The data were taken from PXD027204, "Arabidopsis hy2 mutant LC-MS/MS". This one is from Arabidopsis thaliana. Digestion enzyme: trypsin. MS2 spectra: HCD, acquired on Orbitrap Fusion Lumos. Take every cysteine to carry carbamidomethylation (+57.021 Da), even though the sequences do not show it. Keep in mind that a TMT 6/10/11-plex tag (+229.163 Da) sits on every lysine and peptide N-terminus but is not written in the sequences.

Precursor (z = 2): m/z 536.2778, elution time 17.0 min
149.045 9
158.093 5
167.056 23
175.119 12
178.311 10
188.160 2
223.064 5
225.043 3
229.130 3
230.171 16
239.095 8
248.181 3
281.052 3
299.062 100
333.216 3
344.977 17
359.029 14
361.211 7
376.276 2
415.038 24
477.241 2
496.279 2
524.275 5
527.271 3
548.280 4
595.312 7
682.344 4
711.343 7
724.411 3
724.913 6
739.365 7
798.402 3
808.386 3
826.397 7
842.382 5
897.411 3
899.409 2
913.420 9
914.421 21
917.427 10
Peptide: MYASGSAR
Match probability: 0.99
Alternative assignments: none
PTMs: only the fixed ones | Chemical formula: C42[13C]4H75N12[15N]O14S | Precursor mass error: +2.7 ppm | Explained intensity: 26% | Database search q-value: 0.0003 | Residues the ladder does not order: none
Peak annotations: cleaved tag (230.171), y1 (175.119), b5 (739.365), y7 (711.343), b6 (826.397), b3 (595.312), b1 (361.211), b2 (524.275), y1-NH3 (158.093), b4 (682.344), y6 (548.280), b6-H2O (808.386), y2-NH3 (229.130), prec-H2O(2+) (527.271), a1 (333.216), a6 (798.402), y5 (477.241), a2 (496.279)